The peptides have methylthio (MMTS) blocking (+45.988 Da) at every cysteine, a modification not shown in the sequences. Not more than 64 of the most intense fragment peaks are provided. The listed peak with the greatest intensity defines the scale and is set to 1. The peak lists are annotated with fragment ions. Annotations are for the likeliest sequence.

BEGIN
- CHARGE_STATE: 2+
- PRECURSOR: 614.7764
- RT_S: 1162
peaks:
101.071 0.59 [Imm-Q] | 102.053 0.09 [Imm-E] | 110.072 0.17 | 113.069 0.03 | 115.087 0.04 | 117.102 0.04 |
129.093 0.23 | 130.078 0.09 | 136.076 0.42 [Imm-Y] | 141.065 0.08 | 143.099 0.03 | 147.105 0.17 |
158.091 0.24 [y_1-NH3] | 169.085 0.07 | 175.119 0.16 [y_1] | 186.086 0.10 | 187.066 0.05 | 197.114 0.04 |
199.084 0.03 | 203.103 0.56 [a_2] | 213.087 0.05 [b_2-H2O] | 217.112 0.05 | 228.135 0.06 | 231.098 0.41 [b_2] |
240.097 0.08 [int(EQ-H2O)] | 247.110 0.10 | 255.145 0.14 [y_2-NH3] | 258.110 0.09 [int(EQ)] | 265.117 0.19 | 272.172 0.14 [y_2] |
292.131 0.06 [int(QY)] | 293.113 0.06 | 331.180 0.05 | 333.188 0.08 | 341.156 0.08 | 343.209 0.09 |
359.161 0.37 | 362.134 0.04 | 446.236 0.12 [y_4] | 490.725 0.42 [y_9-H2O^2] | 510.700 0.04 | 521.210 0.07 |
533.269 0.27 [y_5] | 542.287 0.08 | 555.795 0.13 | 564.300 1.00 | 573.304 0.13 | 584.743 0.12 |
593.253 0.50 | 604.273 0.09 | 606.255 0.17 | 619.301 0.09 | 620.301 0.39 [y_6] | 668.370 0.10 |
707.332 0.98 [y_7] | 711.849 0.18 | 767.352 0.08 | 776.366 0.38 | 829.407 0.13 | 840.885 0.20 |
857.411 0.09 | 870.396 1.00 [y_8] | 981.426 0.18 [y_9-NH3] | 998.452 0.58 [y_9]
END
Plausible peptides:
1. TEQYSSSSSPR 99%
Modified residues: none
Calculated mass: 1227.5368 Da
Share of listed intensity explained: 54%
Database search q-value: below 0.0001
Protein: Eukaryotic elongation factor 2 kinase (EEF2K, A0A8V0Z243)
Taxon: Gallus gallus

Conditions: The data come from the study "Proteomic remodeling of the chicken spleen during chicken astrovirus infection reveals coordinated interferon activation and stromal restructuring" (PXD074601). Source organism: Gallus gallus. Experimental condition: strain: specific-pathogen-free White Leghorn; material: spleen; time: 4 days post-infection. Protease for the digest: trypsin. For these measurements the instrument was Q Exactive.